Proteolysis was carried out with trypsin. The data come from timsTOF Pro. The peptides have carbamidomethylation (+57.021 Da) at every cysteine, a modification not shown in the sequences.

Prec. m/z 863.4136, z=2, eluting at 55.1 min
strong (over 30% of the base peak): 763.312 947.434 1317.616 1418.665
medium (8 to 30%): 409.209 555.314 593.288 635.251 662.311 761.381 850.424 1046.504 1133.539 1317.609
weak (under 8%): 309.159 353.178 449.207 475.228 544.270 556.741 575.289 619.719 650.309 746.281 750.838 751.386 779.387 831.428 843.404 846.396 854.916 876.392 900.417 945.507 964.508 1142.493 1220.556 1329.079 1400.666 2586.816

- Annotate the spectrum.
  409.209 [b4]; 475.228 [y4]; 555.314 [int PSSVAI]; 575.289 [b6-H2O]; 593.288 [b6]; 635.251 [y5]; 650.309 [y12-H2O 2+]; 662.311 [b7-H2O]; 746.281 [y6-NH3]; 761.381 [b8-H2O]; 763.312 [y6]; 779.387 [b8]; 850.424 [b9]; 854.916 [parent-NH3 2+]; 876.392 [y7]; 945.507 [b10-H2O]; 947.434 [y8]; 1046.504 [y9]; 1133.539 [y10]; 1220.556 [y11]; 1317.616 [y12]; 1400.666 [y13-H2O]; 1418.665 [y13]

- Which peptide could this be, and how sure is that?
  * [Gln->pyro-Glu]-QPVTPSSVAIQCGENR: 99%